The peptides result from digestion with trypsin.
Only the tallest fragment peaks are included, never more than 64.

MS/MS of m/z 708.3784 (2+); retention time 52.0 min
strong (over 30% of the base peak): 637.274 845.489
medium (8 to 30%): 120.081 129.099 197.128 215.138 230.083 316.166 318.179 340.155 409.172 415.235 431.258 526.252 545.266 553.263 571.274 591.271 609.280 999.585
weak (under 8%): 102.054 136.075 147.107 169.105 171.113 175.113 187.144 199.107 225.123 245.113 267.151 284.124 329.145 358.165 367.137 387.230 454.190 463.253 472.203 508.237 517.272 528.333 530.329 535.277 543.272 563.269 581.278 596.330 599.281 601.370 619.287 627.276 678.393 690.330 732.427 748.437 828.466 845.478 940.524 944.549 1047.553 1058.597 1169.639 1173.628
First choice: ELDNVPFAVLGNK
Reliability: very high
Not ruled out: -
Modifications: none
Precursor error: -2.4 ppm
Backbone bonds with an ion: 9 of 12
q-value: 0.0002
Observed mass: 1414.742 Da
What each peak is:
mz,ion
318.179,y3
431.258,y4
530.329,y5
601.370,y6
748.437,y7
845.489,y8
944.549,y9
1058.597,y10
1173.628,y11
358.165,b3
472.203,b4
571.274,b5
828.466,y8-NH3
225.123,b2-H2O
340.155,b3-H2O
454.190,b4-H2O
553.263,b5-H2O
102.054,a1
215.138,a2
171.113,internal AV
197.128,internal VP
316.166,internal PFA
329.145,internal DNV
415.235,internal VPFA
120.081,imm. F